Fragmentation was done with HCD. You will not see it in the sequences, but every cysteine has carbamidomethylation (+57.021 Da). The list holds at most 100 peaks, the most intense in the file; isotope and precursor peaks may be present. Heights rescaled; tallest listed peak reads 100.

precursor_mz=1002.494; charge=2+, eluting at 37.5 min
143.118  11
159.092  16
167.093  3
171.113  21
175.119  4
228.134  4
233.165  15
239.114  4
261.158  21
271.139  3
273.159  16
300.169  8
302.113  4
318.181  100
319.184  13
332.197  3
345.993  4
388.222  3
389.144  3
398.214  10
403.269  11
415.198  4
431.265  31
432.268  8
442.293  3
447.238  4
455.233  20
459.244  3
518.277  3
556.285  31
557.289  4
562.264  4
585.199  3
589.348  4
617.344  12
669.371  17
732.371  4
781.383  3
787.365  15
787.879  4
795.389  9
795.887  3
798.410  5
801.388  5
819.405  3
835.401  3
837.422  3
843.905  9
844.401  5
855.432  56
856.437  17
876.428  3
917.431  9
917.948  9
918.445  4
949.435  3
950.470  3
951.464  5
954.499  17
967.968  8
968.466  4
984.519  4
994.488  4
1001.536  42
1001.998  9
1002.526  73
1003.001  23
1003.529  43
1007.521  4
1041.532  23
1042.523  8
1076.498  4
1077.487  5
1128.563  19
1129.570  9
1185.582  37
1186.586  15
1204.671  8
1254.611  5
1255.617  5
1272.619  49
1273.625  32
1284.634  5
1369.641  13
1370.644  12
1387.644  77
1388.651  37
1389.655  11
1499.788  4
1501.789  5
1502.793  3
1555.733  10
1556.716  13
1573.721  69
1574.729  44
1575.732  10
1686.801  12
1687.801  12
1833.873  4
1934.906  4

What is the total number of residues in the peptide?
19 amino acid residues.

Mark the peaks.
261.158 = y2, 398.214 = y3, 455.233 = y4, 556.285 = y5, 669.371 = y6, 798.410 = y7, 855.432 = y8, 954.499 = y9, 1041.532 = y10, 1128.563 = y11, 1185.582 = y12, 1272.619 = y13, 1387.644 = y14, 1573.721 = y15, 787.365 = y15++, 1686.801 = y16, 843.905 = y16++, 1833.873 = y17, 171.113 = b2, 318.181 = b3, 431.265 = b4, 617.344 = b5, 732.371 = b6, 819.405 = b7, 876.428 = b8, 781.383 = y7-NH3, 837.422 = y8-H2O, 1254.611 = y13-H2O, 1369.641 = y14-H2O, 835.401 = y16-NH3++, 300.169 = b3-H2O, 801.388 = b7-H2O, 143.118 = a2, 403.269 = a4, 589.348 = a5, 302.113 = int(WD), 389.144 = int(WDS), 415.198 = int(LWD), 447.238 = int(FLW), 562.264 = int(FLWD), 159.092 = imm W, 319.184 = b3 M+1, 432.268 = b4 M+1, 557.289 = y5 M+1, 844.401 = y16++ M+1, 856.437 = y8 M+1, 1129.570 = y11 M+1, 1186.586 = y12 M+1, 1255.617 = y13-H2O M+1, 1273.625 = y13 M+1, 1370.644 = y14-H2O M+1, 1388.651 = y14 M+1, 1389.655 = y14 M+2, 1574.729 = y15 M+1, 1575.732 = y15 M+2, 1687.801 = y16 M+1

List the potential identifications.
AVFLWDSGSSVGEITGHNK
Match confidence: confident, 99%

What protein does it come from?
WD repeat-containing protein 1 (WDR1, O75083), residues 129 to 147.